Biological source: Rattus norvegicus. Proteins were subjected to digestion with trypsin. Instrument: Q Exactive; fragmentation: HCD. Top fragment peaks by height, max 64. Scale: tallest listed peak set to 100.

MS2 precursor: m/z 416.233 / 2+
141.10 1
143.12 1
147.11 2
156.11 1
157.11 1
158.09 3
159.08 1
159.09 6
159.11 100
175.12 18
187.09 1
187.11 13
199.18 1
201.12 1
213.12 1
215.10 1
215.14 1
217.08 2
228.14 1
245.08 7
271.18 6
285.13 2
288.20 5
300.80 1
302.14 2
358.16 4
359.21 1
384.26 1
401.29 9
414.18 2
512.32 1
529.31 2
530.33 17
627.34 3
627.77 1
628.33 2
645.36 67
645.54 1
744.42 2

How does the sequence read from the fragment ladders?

The neutral mass calculated from the precursor m/z 416.233 and charge 2+ is 830.451 Da.

Reading the y ions from the C-terminus, with water plus a proton (19.018) as the start:
y1 175.12: +156.10 = R
y2 288.20: +113.08 = L/I
y3 401.29: +113.09 = L/I
y4 530.33: +129.04 = E
y5 645.36: +115.03 = D
y6 744.42: +99.06 = V
End of the y ladder to MH+: 87.04 = S

For the b series, read from the N-terminus and start from a proton (1.007):
b2 187.11: +186.10 = a gap (could be S + V, in either order)
b3 302.14: +115.03 = D

Matched peptide: SVDEILR. Calculated mass: 830.450 Da. The steps do not tell L from I, so the letters chosen there are not shown by the ladders.

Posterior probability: 99%
Explained peaks:
| m/z | ion |
|---|---|
| 159.11 | a2+ |
| 645.36 | y5+ |
| 175.12 | y1+ |
| 530.33 | y4+ |
| 187.11 | b2+ |
| 401.29 | y3+ |
| 245.08 | DE internal |
| 271.18 | y2-NH3+ |
| 288.20 | y2+ |
| 358.16 | DEI internal |
| 627.34 | y5-H2O+ |
| 158.09 | y1-NH3+ |
| 628.33 | y5-NH3+ |
| 302.14 | b3+ |
| 217.08 | DE-CO internal |
| 744.42 | y6+ |
| 215.10 | VD internal |
| 512.32 | y4-H2O+ |
| 384.26 | y3-NH3+ |
| 157.11 | y1-H2O+ |